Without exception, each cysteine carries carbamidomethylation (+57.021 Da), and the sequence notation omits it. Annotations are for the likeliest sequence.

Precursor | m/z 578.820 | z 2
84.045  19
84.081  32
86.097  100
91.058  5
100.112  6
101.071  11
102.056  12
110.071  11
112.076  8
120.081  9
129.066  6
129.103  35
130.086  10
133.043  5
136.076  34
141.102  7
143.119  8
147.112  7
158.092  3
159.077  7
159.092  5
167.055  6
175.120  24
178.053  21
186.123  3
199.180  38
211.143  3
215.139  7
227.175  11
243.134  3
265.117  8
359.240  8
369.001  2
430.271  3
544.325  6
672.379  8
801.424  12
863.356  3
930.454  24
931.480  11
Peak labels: 175.12 -> y1, 359.24 -> y3, 430.27 -> y4, 544.33 -> y5, 672.38 -> y6, 801.42 -> y7, 930.45 -> y8, 227.18 -> b2, 158.09 -> y1-17, 199.18 -> a2, 215.14 -> int. LE-28, 243.13 -> int. LE, 84.05 -> imm. E-18, 86.10 -> imm. L/I, 101.07 -> imm. Q, 102.06 -> imm. E
Rank 1: LLEEQNAAIR
Match probability: 0.99
Alternative assignments: none
Theoretical neutral mass: 1155.6248 Da | Explained intensity: 53% | Bonds covered: 7 of 9 | Protein: leucine--tRNA ligase (Tb11.02.1210, Q386D9)

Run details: Source species: Trypanosoma brucei. Sample details: material: culture supernatant (released proteins); medium: Creek's Minimal Medium without serum; time: stumpy form; extract: acetone-precipitated protein, in-gel trypsin digest. Cleaved with trypsin. The instrument used was Q Exactive.